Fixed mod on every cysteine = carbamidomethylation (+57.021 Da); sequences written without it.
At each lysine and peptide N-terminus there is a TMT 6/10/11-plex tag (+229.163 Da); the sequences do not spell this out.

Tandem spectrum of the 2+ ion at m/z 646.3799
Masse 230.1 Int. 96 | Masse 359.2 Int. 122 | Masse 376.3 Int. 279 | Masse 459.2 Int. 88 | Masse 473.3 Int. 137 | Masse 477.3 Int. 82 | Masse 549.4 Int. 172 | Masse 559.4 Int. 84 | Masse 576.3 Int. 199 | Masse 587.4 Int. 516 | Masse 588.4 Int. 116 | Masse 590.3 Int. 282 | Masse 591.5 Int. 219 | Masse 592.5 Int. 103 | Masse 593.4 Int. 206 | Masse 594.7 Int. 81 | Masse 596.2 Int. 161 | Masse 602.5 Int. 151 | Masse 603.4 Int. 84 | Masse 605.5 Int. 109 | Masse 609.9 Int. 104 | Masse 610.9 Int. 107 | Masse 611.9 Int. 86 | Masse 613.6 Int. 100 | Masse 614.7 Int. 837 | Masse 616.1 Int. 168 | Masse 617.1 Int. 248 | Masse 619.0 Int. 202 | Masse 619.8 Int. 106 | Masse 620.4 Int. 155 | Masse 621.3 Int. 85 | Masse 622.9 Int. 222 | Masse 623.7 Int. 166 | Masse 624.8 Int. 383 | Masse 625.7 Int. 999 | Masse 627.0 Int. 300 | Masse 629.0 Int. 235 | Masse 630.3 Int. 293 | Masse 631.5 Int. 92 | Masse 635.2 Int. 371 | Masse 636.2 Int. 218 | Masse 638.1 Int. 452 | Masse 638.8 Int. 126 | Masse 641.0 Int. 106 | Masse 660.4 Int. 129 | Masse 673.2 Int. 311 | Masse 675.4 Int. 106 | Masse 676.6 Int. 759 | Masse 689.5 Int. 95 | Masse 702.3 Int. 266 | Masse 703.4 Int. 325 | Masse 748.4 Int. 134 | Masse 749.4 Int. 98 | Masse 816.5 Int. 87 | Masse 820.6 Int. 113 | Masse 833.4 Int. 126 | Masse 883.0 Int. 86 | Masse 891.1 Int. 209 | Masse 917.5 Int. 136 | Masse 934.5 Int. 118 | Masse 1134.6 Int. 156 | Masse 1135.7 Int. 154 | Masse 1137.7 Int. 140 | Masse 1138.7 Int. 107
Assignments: 376.3 = y1 +K, 477.3 = y2 +T, 590.3 = y3 +L, 359.2 = b1 +E, 587.4 = b3 +VE, 702.3 = b4 +D, 816.5 = y5-H2O, 559.4 = a3, 588.4 = b3 isotope
Sequence: EVEDLTK
Assignment confidence: fairly high, 90%
Other possibilities: nothing close
Modifications: only the fixed ones
Calculated mass: 1290.7437 Da
Error: +1.2 ppm
Share of listed intensity explained: 14%
Backbone bonds with an ion: 5 of 6
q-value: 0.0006
Protein match: Pericentrin (PCNT, O95613)
Protein positions: 1410-1416
Organism: Homo sapiens

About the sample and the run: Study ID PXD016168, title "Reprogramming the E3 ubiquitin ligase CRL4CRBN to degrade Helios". Taxon: Homo sapiens. Sample details: run type: fraction series; strain: Jurkat; material: cells; health: T-cell acute lymphoblastic leukemia cell line; time: 4 hours; tmt channels: vehicle (DMSO) x3, ALV1 1 µM, ALV2 1 µM; fraction: 8. The protease here was trypsin. For these measurements the instrument was Orbitrap Fusion Lumos and fragmentation was done by CID. Fragment masses are of low resolution, good to about 0.5 m/z.